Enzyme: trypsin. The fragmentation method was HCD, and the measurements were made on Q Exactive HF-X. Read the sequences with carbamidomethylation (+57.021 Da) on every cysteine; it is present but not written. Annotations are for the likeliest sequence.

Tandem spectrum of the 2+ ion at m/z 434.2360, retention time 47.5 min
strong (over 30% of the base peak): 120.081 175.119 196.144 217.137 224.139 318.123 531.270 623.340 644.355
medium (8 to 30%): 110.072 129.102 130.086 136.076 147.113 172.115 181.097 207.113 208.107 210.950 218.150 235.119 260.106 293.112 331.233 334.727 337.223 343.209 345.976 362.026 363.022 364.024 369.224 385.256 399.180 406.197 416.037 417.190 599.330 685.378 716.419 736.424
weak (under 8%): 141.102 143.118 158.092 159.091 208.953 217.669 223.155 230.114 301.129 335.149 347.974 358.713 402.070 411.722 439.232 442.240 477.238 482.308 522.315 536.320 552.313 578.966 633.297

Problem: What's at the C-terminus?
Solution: Residue: lysine (K).

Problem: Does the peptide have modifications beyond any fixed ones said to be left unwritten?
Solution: None.

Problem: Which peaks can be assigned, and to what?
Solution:
| m/z | ion |
|---|---|
| 147.113 | y(1) +K |
| 218.150 | y(2) +A |
| 331.233 | y(3) +I |
| 623.340 | y(5) +YE |
| 736.424 | y(6) +I |
| 129.102 | y(1)-H2O |
| 130.086 | y(1)-NH3 |
| 217.137 | a(2) |
| 136.076 | imm(Y) |

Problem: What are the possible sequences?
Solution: MIYEIAK
Estimated probability: 0.98
Alternative assignments: nothing close

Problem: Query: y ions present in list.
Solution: y1, y2, y3, y5 and y6.